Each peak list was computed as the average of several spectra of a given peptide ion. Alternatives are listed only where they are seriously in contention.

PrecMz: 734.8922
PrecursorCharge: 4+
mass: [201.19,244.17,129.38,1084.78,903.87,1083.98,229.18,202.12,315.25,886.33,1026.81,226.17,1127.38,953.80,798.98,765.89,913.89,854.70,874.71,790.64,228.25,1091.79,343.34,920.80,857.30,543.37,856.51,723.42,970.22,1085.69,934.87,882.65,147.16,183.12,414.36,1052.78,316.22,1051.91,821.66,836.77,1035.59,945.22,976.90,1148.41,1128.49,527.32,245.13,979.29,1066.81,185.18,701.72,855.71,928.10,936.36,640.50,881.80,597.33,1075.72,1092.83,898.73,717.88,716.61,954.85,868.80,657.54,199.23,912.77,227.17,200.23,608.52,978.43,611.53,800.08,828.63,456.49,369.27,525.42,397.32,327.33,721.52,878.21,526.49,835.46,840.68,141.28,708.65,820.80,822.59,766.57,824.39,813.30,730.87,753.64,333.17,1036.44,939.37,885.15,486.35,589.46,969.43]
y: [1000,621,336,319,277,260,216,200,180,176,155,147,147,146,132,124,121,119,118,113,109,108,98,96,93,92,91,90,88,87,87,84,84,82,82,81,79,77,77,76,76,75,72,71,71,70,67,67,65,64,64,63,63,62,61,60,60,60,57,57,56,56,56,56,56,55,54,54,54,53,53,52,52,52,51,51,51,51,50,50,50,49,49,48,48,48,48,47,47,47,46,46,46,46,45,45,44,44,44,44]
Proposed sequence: DLSNLVKPEDM(ox)VC(cam)SEHLVTLLAIVPK
Confidence: 0.99
Elemental formula: C129H218N32O41S2
Theoretical neutral mass: 2935.5399 Da
Explained intensity: 40%
Ion assignments: 201.19 a2, 244.17 y2, 903.87 y24^3+, 229.18 b2, 1026.81 y18-H2O^2+, 226.17 y2-H2O, 953.80 y9, 798.98 y21^3+, 765.89 y20^3+, 913.89 y16^2+, 854.70 y8, 874.71 y23^3+, 790.64 y14^2+, 343.34 y3, 543.37 b5, 147.16 y1, 1035.59 y18^2+, 1066.81 y10, 855.71 y8 13C, 640.50 y6, 954.85 y9 13C, 456.49 y4, 753.64 y7

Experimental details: The origin of the sample is Zea mays. Ions fragmented via HCD. Low-resolution MS/MS; allow 0.5 m/z on fragment masses.